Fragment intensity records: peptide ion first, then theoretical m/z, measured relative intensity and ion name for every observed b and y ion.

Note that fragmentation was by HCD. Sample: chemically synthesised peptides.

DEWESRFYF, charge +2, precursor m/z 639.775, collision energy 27
```text
166.09:49.0 [y1]
245.08:46.4 [b2]
329.15:25.4 [y2]
402.17:6.8 [b6++]
431.16:18.2 [b3]
517.74:43.2 [y7++]
560.20:7.6 [b4]
632.32:9.1 [y4]
719.35:80.5 [y5]
803.33:33.6 [b6]
848.39:98.9 [y6]
950.40:59.7 [b7]
1034.47:100.0 [y7]
1113.46:51.0 [b8]
```

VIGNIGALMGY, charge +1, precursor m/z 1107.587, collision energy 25
```text
182.08:0.9 [y1]
213.16:7.2 [b2]
239.10:2.2 [y2]
270.18:1.8 [b3]
370.14:21.9 [y3]
384.22:52.4 [b4]
483.23:14.4 [y4]
497.31:67.3 [b5]
554.26:5.6 [y5]
611.29:38.3 [y6]
625.37:86.3 [b7]
724.37:45.8 [y7]
738.45:95.8 [b8]
838.41:12.4 [y8]
869.49:100.0 [b9]
895.43:32.5 [y9]
926.51:37.7 [b10]
1008.52:5.3 [y10]
```

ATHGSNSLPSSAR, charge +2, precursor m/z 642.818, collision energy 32
```text
173.09:2.0 [b2]
175.12:5.4 [y1]
246.16:1.3 [y2]
310.15:19.0 [b3]
333.19:1.6 [y3]
367.17:8.7 [b4]
420.22:1.7 [y4]
454.20:4.9 [b5]
517.27:38.8 [y5]
556.78:100.0 [y11++]
568.25:4.8 [b6]
607.30:12.6 [y12++]
630.36:7.3 [y6]
655.28:3.2 [b7]
717.39:11.4 [y7]
768.36:3.8 [b8]
831.43:15.0 [y8]
918.46:25.6 [y9]
975.49:88.5 [y10]
1112.54:4.9 [y11]
```

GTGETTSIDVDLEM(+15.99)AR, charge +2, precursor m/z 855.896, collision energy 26
```text
159.08:7.4 [b2]
175.12:4.2 [y1]
216.10:2.5 [b3]
246.16:4.1 [y2]
345.14:14.7 [b4]
393.19:8.1 [y3]
446.19:11.0 [b5]
522.23:13.3 [y4]
547.24:8.6 [b6]
634.27:3.3 [b7]
635.32:15.6 [y5]
683.83:3.5 [y12++]
747.35:4.2 [b8]
748.35:2.2 [y13++]
750.35:37.7 [y6]
776.86:3.1 [y14++]
849.41:23.7 [y7]
862.38:5.3 [b9]
964.44:100.0 [y8]
1076.47:2.0 [b11]
1077.52:46.7 [y9]
1164.56:63.7 [y10]
1265.60:49.3 [y11]
1366.65:35.2 [y12]
```

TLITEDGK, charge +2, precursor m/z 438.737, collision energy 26
```text
147.11:0.4 [y1]
204.13:6.6 [y2]
215.14:39.6 [b2]
319.16:5.7 [y3]
328.22:2.4 [b3]
331.67:3.4 [y6++]
388.21:1.1 [y7++]
429.27:0.5 [b4]
448.20:5.1 [y4]
549.25:36.8 [y5]
662.34:100.0 [y6]
673.34:0.1 [b6]
775.42:4.3 [y7]
```